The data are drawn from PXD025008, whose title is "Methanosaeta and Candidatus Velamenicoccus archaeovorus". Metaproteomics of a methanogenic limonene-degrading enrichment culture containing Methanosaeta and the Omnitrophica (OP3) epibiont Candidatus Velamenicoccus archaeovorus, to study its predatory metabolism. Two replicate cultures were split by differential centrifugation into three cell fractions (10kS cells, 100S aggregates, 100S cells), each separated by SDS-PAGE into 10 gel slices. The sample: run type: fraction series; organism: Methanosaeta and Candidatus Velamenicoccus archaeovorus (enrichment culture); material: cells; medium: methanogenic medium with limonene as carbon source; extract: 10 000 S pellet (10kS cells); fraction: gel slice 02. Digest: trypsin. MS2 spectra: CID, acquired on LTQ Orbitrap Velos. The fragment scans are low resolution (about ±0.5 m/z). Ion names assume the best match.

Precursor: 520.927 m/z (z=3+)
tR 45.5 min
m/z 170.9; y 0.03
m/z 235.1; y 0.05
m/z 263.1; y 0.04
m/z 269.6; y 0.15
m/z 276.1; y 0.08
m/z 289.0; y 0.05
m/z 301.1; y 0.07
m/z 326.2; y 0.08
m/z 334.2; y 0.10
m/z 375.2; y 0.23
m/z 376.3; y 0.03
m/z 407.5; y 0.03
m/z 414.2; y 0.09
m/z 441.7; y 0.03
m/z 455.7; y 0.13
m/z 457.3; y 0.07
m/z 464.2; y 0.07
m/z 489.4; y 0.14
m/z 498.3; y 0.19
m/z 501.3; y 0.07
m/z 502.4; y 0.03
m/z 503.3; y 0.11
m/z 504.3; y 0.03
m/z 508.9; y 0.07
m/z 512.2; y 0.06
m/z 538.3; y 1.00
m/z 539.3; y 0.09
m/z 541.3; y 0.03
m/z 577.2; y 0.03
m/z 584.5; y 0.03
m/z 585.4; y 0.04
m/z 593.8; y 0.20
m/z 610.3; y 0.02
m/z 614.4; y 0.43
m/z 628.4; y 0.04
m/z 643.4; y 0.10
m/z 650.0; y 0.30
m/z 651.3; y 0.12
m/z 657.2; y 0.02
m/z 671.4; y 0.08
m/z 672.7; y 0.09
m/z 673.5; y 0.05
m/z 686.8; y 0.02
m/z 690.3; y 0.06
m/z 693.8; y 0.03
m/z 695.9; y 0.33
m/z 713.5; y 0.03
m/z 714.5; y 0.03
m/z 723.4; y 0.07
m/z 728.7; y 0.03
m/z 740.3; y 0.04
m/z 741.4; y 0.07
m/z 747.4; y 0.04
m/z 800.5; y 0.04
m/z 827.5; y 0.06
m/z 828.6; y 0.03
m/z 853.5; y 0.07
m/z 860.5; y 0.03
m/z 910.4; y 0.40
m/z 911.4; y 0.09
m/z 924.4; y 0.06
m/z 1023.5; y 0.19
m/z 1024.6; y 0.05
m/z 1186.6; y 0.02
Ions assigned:
- 276.1: y2
- 375.2: y3
- 538.3: y4
- 269.6: y4++
- 651.3: y5
- 326.2: y5++
- 614.4: y11++
- 695.9: y12++
- 170.9: b2
- 334.2: b3
- 747.4: b8
- 910.4: b9
- 455.7: b9++
- 1023.5: b10
- 512.2: b10++
- 1186.6: b11
- 593.8: b11++
- 643.4: b12++
- 693.8: b13++
- 414.2: b4-NH3
- 503.3: b10-H2O++
- 376.3: y3 isotope
- 539.3: y4 isotope
- 911.4: b9 isotope
- 1024.6: b10 isotope
Candidate: AVYPGSGDYIYVTR
Estimated confidence: 98%
Modified residues: none | Calculated monoisotopic mass: 1559.7620 Da | Explained intensity: 65% | Observed mass: 1559.759 Da